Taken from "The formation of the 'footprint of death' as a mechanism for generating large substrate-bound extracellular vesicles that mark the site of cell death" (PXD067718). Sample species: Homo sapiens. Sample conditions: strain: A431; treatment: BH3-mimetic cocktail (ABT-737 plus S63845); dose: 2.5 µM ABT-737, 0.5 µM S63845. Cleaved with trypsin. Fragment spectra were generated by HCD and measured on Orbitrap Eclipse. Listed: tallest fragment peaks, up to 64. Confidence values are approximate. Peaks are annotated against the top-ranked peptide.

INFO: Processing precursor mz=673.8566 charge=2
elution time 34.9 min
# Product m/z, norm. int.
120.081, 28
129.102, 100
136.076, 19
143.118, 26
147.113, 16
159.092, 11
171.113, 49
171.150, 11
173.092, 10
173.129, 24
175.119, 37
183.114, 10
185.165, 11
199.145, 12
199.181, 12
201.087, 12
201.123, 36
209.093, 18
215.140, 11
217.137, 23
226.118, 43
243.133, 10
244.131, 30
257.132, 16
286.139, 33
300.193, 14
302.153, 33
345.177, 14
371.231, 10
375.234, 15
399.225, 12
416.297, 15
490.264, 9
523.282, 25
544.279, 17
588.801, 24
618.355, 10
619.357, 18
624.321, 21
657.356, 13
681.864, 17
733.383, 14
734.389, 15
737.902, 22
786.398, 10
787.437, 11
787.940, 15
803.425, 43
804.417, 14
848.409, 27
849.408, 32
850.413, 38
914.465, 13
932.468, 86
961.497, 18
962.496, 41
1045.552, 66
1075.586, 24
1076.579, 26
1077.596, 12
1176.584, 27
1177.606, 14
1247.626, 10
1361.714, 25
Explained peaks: y1-H2O+ 129.102, a2+ 143.118, y1+ 147.113, b2+ 171.113, b3+ 302.153, y3+ 416.297, y8++ 523.282, b5+ 544.279, y9++ 588.801, y10++ 624.321, y5-NH3+ 657.356, y6-NH3+ 786.398, y6+ 803.425, y7-H2O+ 914.465, y7+ 932.468, y8+ 1045.552, y9+ 1176.584, y10+ 1247.626
Rank 1: VAMLEEEELRK 90%
Modifications: none | Molecular formula: C57H99N15O20S | Theoretical neutral mass: 1345.6912 Da | Mass error: +5.6 ppm | Matched intensity: 40% | Cleavages seen: 7 of 10 | Protein: ADP-ribosylation factor-like protein 1 (ARL1, P40616) | Order taken from the database: L9-R10